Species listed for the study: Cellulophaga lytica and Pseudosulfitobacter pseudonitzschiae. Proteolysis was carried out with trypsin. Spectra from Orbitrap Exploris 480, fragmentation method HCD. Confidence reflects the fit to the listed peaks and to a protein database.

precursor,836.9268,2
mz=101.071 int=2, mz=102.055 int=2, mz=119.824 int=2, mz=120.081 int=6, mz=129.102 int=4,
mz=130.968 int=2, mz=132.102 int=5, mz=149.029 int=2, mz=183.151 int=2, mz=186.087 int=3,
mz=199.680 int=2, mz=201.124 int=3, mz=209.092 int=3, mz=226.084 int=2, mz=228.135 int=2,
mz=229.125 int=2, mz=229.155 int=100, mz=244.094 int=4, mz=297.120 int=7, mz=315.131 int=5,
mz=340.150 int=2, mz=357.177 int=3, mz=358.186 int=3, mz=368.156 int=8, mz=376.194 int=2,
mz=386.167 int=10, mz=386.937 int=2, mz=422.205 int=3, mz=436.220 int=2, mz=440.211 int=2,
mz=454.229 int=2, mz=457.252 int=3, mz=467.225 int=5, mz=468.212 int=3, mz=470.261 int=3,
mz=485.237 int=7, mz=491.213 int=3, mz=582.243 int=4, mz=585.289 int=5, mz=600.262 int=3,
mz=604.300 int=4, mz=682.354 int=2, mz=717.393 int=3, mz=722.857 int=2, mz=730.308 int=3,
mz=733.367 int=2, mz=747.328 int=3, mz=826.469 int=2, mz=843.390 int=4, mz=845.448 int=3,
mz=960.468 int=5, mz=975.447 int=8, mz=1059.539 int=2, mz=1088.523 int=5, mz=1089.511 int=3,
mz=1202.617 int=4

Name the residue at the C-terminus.
Leucine or isoleucine, L/I.

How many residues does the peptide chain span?
Residues: 15.

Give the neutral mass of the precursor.
The m/z less the proton mass (1.00728), all multiplied by 2, is 1671.839 Da.

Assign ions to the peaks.
102.055: a1, 120.081: F immonium, 132.102: y1, 186.087: int. AN, 226.084: int. NE-H2O, 228.135: int. LN, 229.155: y2, 244.094: int. NE, 297.120: b3-H2O, 315.131: b3, 357.177: int. LNE, 368.156: b4-H2O, 386.167: b4, 454.229: y4-H2O, 467.225: b5-H2O, 468.212: b5-NH3, 470.261: int. LLNE, 485.237: b5, 491.213: int. DFLD, 582.243: b6-H2O, 600.262: b6, 730.308: b7-NH3, 747.328: b7, 843.390: b8-NH3, 975.447: b9, 1088.523: b10

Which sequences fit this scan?
EANAVDFLDLLNEPL [very strong]

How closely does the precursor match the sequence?
We calculate m/z 836.9251, so the error is +2.1 ppm.

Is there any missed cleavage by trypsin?
It has none.

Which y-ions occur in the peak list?
y1 and y2.

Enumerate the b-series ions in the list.
b3, b4, b5, b6, b7, b9 and b10.